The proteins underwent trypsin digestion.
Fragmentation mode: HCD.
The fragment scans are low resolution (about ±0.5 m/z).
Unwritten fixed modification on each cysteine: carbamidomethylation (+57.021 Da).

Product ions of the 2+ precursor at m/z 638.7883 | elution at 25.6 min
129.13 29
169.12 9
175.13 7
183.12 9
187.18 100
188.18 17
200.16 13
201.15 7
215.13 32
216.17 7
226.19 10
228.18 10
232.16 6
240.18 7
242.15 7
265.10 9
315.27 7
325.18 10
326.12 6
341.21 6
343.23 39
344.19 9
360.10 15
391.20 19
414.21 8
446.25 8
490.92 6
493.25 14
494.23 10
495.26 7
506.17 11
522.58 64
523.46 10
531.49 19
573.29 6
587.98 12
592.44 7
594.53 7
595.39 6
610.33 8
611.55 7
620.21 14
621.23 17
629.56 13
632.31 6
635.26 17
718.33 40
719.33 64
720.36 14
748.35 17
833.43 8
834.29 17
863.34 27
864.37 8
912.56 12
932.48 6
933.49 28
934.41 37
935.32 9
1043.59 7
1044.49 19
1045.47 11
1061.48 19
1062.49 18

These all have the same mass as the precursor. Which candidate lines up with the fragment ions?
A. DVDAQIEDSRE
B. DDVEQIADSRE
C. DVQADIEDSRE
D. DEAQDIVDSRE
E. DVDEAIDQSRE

C
A count of matched b and y ions gives 7 for A, 3 for B, 11 for C, 5 for D and 4 for E.

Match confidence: confident, 99%
Annotated peaks: a2 at 187.18 | b2 at 215.13 | a3 at 315.27 | b3-H2O at 325.18 | b3 at 343.23 | y3 at 391.20 | b4 at 414.21 | y4 at 506.17 | y5 at 635.26 | y6 at 748.35 | y7 at 863.34 | y7 iso1 at 864.37 | y8 at 934.41 | y8 iso1 at 935.32 | y9-H2O at 1044.49 | y9 at 1062.49